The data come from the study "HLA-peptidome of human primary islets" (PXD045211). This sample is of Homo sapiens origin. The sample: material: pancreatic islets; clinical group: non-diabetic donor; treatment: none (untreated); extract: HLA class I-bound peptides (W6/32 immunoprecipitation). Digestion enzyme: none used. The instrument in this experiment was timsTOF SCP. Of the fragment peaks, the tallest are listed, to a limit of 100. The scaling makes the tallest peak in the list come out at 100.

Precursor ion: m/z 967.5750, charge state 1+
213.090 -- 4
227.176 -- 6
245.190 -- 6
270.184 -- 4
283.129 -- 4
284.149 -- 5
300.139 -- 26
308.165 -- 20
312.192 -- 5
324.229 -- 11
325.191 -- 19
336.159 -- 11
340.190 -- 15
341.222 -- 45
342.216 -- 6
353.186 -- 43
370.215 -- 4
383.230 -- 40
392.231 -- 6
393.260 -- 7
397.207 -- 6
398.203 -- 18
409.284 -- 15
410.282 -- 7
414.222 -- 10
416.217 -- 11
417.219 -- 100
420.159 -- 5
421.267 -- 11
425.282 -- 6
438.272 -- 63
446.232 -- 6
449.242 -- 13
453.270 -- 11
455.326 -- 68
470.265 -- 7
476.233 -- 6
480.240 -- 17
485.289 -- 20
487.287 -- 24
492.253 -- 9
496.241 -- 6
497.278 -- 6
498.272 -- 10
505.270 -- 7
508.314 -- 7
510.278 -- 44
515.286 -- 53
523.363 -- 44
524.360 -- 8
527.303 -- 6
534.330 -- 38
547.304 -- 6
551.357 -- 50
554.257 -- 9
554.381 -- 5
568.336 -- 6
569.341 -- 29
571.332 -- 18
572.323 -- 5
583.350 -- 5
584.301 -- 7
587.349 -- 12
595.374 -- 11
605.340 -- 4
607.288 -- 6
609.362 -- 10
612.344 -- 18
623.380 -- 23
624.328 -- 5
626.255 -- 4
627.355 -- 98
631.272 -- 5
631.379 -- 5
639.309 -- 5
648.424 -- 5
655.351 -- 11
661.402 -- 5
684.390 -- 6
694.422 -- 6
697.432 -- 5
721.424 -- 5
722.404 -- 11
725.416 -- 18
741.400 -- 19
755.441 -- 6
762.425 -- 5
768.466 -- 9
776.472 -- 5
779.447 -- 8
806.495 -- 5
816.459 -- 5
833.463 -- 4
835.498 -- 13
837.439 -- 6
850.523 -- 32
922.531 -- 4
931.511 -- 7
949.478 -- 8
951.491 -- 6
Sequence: LLNPLPMAV
Estimated probability: 99%
Modifications: none; Calculated mass: 966.5572 Da; Mass error: +10.9 ppm; Matched intensity: 39%; Cleavages seen: 5 of 8; Protein match: GPI alpha-1,4-mannosyltransferase I, catalytic subunit (PIGM, Q9H3S5); Location: 132-140; Taxon: Homo sapiens
Peak labels:
b2+ 227.176
int(PMA) 300.139
int(LNP) 325.191
b3+ 341.222
a4+ 410.282
y4+ 417.219
b4+ 438.272
int(PLPMA) 510.278
a5+ 523.363
a5+ 13C 524.360
b5-NH3+ 534.330
b5+ 551.357
y6+ 627.355
b6-NH3+ 631.379
y7+ 741.400
b7-NH3+ 762.425
b7+ 779.447
b8-NH3+ 833.463